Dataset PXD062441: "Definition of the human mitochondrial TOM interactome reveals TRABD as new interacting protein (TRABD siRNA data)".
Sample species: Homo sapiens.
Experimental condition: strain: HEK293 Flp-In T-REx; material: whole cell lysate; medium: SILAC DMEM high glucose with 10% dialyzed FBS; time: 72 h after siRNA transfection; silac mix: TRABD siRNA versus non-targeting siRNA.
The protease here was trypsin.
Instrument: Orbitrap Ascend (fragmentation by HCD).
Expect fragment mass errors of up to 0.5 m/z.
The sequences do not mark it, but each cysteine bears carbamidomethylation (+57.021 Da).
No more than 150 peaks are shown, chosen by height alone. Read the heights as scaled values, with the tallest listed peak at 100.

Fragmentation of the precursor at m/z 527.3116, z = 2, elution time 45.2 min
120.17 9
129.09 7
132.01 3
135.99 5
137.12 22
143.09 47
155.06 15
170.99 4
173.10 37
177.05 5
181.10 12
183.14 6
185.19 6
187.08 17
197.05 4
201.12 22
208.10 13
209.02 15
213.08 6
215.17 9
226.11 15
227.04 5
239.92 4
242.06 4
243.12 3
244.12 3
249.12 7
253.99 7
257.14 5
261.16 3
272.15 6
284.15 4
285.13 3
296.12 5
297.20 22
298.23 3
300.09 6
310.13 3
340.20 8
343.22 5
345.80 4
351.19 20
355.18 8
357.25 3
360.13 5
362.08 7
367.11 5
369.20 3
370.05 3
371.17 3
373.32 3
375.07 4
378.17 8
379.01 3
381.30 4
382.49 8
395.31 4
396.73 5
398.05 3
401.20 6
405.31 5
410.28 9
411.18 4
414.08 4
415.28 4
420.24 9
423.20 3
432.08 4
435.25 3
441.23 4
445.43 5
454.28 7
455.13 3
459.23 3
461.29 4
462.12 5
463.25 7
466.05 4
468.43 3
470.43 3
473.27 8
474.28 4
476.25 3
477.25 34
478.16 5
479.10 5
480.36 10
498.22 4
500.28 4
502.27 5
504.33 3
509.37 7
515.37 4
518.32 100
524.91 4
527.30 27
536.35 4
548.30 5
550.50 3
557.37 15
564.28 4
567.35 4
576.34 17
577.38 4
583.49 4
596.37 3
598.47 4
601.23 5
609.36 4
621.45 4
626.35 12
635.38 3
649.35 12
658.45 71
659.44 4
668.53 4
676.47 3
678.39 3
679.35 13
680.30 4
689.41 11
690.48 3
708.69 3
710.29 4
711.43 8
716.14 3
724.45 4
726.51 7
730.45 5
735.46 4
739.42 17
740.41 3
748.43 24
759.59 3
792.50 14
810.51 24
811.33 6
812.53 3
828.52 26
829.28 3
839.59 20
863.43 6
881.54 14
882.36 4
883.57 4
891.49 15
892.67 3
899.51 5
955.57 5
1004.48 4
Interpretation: QPGITFIAAK[Label:13C(6)15N(2)] (99%)
Molecular formula: C43[13C]6H80N10[15N]2O13
Intensity explained: 33%
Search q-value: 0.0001
Taxon: Homo sapiens
Measured neutral mass: 1052.609 Da
What each peak is:
120.17 → imm F
137.12 → y1-18
155.06 → y1
208.10 → b2-18
209.02 → b2-17
226.11 → b2 or y2
297.20 → y3
378.17 → b4-18
410.28 → y4
518.32 → prec-18^2+
557.37 → y5
626.35 → b6-18
658.45 → y6
659.44 → y6 iso1
739.42 → b7-18
810.51 → y8-18 or b8-18
828.52 → y8
881.54 → b9-18
882.36 → b9-18 iso1
899.51 → b9